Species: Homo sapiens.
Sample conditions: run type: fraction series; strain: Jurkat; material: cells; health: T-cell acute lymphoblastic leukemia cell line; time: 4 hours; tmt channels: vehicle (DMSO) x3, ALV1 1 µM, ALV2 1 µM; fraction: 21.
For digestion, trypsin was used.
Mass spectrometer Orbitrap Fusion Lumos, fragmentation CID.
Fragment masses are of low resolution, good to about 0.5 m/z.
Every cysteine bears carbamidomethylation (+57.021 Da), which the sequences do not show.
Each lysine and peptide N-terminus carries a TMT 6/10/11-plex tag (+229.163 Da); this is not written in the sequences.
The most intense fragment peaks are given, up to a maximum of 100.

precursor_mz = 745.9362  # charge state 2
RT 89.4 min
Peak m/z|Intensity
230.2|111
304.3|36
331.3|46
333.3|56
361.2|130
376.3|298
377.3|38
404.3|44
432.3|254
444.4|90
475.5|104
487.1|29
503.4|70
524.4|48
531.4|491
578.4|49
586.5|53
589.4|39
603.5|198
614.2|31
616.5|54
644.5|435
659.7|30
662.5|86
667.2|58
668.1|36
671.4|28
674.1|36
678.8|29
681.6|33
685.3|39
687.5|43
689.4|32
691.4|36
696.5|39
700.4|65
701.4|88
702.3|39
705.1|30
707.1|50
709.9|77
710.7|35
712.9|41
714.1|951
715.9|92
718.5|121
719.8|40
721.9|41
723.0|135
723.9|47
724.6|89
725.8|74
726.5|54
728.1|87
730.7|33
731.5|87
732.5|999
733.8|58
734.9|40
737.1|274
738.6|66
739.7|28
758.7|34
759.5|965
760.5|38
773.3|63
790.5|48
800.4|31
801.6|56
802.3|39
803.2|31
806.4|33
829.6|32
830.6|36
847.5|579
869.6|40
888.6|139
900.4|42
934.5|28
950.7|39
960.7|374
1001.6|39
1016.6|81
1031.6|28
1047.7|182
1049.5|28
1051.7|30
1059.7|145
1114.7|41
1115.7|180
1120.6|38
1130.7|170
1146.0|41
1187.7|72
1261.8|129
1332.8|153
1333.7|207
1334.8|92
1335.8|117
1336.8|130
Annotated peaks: a1 (333.3); b1 (361.2); y1 (376.3); y1 13C (377.3); a2 (404.3); b2 (432.3); y2 (475.5); a3 (503.4); b3 (531.4); y3-NH3 (586.5); y3 (603.5); a4 (616.5); b4 (644.5); a5 (731.5); y4 (732.5); p-H2O(2+) (737.1); b5 (759.5); b5 13C (760.5); y5-H2O (829.6); y5-NH3 (830.6); y5 (847.5); b6 (888.6); y6 (960.7); b7 (1016.6); y7 (1059.7); b8 (1115.7); y8 (1130.7)
Proposed sequence: MAVLN[Deamidated]EQVK
Assignment confidence: firm
Modifications: deamidation on N5; Molecular formula: C60[13C]8H117N13[15N]2O19S; Explained intensity: 55%; Bonds covered: 8 of 8; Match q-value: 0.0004; Organism: Homo sapiens; Order not shown by the fragments: none